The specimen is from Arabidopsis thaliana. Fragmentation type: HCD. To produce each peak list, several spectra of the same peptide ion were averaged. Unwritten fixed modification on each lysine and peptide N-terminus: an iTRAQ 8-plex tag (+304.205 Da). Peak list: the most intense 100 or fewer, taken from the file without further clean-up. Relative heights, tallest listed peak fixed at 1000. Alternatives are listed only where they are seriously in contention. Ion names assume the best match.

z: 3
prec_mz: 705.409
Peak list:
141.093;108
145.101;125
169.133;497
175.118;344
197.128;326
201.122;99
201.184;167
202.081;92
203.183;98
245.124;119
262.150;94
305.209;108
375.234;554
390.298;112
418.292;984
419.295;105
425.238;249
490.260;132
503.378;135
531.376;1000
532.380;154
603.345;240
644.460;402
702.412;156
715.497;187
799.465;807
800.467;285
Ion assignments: internal PV-CO 169.133, y1+ 175.118, internal PV 197.128, internal LS 201.122, internal NS 202.081, y2-NH3+ 245.124, y2+ 262.150, whole tag 305.209, y3+ 375.234, a1+ 390.298, b1+ 418.292, b1+ isotope 419.295, internal DLPV 425.238, y4+ 490.260, b2+ 531.376, b2+ isotope 532.380, y5+ 603.345, b3+ 644.460, y6+ 702.412, b4+ 715.497, y7+ 799.465, y7+ isotope 800.467
Shortlist:
1. LLIANSGNDLPVIDLSR [0.99]
Theoretical neutral mass: 2113.2050 Da | Share of listed intensity explained: 92%